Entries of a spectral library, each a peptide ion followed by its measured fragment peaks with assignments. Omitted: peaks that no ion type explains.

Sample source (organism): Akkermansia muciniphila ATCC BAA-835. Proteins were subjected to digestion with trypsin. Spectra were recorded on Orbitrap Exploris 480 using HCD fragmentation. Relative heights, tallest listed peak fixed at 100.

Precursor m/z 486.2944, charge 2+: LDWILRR
112.087 3 R-NH3 immonium
159.092 13 W immonium
175.119 17 y(1)
201.123 4 a(2)
229.118 5 b(2)
279.198 1 y(4)++
302.114 2 int DW
314.193 1 y(2)-NH3
331.220 1 y(2)
363.724 6 y(5)-NH3++
372.237 100 y(5)++
415.197 6 b(3)
421.238 2 y(6)-NH3++
427.278 9 y(3)-NH3
429.750 8 y(6)++
444.304 6 y(3)
477.287 3 precursor-H2O++
477.783 4 precursor-NH3++
528.283 2 b(4)
540.361 8 y(4)-NH3
557.387 4 y(4)
569.354 2 int WILR
726.440 10 y(5)-NH3
743.470 2 y(5)
769.472 1 a(6)
797.466 7 b(6)
841.468 11 y(6)-NH3
858.491 3 y(6)
P(correct): 0.99

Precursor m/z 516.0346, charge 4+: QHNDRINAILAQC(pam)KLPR
101.071 13 a(1)
175.118 10 y(1)
183.149 24 int LP-CO
211.144 17 int LP
249.098 16 b(2)-NH3
272.172 19 y(2)
344.203 9 y(5)++
385.256 27 y(3)
408.226 8 y(6)++
431.201 14 b(7)-NH3++
443.752 7 y(7)++
466.226 17 b(8)-H2O++
466.721 34 b(8)-NH3++
484.022 9 y(16)++++
500.295 9 y(8)++
511.531 57 precursor-H2O++++
511.780 100 precursor-NH3++++
512.030 58 precursor-NH3++++ isotope
513.352 30 y(4)
522.771 19 b(9)-H2O++
523.263 26 b(9)-NH3++
579.314 23 b(10)-H2O++
579.809 16 b(10)-NH3++
599.336 20 y(15)+++
614.827 13 b(11)-H2O++
623.840 6 b(11)++
678.854 9 b(12)-H2O++
687.396 31 y(5)
815.455 12 y(6)
832.476 28 y(14)-H2O++
886.492 10 y(7)
932.435 8 b(8)-NH3
P(correct): 0.90